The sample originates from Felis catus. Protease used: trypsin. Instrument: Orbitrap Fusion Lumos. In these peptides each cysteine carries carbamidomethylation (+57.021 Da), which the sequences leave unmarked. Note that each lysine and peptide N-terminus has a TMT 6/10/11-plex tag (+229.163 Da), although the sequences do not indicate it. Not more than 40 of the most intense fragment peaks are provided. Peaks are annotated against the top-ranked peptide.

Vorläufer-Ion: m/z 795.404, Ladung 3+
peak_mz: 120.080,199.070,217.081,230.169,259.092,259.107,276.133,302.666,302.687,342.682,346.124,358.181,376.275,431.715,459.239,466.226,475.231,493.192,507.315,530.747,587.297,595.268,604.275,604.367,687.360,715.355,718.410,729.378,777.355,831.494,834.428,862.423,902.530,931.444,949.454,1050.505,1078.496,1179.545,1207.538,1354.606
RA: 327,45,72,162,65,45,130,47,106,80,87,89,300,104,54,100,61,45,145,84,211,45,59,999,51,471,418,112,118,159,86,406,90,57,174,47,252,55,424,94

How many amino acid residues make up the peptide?
A total of 17 residues.

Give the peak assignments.
y1 376.275, y2 507.315, y3 604.367, y3²⁺ 302.687, y4 718.410, y5 831.494, y6 902.530, b3 459.239, b4 587.297, b5 715.355, b6 862.423, b7 949.454, b8 1078.496, b9 1207.538, b10 1354.606, b7-H2O 931.444, a5 687.360, a6 834.428, a8 1050.505, a9 1179.545, int. SE-H2O 199.070, int. SE 217.081, int. EE 259.092, int. QF 276.133, int. SEE 346.124, int. FSEE 493.192, immonium F 120.080, intact tag 230.169

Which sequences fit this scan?
DGGQQFSEEFQALNPMK
Est. probability: 99%

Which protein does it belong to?
maleylacetoacetate isomerase (GSTZ1, A0ABI7ZNH4), residues 42 to 58.

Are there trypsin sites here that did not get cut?
None present.

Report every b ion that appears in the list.
b3, b4, b5, b6, b7, b8, b9 and b10.